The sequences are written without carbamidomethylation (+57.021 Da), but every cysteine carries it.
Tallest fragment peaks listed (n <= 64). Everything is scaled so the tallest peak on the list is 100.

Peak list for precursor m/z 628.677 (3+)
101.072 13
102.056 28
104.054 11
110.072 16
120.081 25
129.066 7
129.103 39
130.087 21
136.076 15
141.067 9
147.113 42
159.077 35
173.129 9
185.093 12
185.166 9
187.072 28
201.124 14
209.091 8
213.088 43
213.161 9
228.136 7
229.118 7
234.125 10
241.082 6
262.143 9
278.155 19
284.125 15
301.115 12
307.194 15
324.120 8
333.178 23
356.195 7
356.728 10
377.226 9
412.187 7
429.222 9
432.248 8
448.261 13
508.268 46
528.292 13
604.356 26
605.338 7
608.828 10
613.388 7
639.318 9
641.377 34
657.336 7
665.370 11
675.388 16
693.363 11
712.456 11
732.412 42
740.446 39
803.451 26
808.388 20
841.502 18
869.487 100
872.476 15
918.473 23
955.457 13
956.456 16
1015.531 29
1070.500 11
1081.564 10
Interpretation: GSQRVLVEPDAGAGVAVMK (99%)
Modifications: none; Elemental formula: C80H138N24O26S; Calculated monoisotopic mass: 1882.9935 Da; Matched intensity: 69%; Species: Homo sapiens; Observed mass: 1883.009 Da
Ions assigned: 101.072 imm Q, 102.056 imm E, 104.054 imm M, 129.066 internal AG, 129.103 y1-H2O+, 130.087 y1-NH3+, 147.113 y1+, 159.077 internal DA-CO, 185.093 internal PD-CO, 185.166 internal VL-CO, 187.072 internal DA, 201.124 internal VE-CO, 213.088 internal PD, 213.161 internal VL, 228.136 internal AGV, 229.118 internal VE, 278.155 y2+, 284.125 internal PDA, 377.226 y3+, 412.187 internal PDAGA, 429.222 b4+, 448.261 y4+, 508.268 y11++, 528.292 b5+, 604.356 y6+, 641.377 b6+, 675.388 y7+, 732.412 y8+, 740.446 b7+, 803.451 y9+, 869.487 b8+, 918.473 y10+, 1015.531 y11+, 1081.564 b10+

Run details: The biological source of the sample is Homo sapiens. The sample: method: Q Exactive, LC-MS/MS. Fragmented using HCD.